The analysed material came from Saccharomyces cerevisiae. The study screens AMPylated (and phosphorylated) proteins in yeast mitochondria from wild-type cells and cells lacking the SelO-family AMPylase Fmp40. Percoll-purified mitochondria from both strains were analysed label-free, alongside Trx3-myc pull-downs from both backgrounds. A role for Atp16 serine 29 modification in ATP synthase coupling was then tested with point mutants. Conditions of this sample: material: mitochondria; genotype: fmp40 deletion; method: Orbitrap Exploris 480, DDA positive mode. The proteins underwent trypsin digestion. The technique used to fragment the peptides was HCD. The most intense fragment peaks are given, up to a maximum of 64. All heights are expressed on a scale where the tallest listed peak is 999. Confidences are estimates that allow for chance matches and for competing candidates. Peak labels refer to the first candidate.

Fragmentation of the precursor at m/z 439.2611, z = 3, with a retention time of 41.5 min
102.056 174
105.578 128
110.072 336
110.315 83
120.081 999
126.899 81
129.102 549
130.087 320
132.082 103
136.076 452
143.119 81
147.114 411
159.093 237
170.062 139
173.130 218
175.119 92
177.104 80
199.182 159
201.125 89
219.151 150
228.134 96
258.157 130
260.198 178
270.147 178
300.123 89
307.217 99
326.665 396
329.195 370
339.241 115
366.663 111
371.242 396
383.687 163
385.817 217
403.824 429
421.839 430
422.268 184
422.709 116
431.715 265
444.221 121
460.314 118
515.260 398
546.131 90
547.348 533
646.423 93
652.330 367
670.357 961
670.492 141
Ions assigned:
147.11  y_1 +K
260.20  y_2 +I
460.31  y_4 +SL
547.35  y_5 +S
646.42  y_6 +V
258.16  b_2 +TR
371.24  b_3 +L
670.36  b_6 +PSD
129.10  y_1-H2O
130.09  y_1-NH3
300.12  internal-PSD
Call: TRLPSDVSSLIK
Match confidence: very strong
Modified residues: none; Precursor mass error: +8.2 ppm; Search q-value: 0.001; Species: Saccharomyces cerevisiae; Observed mass: 1314.761 Da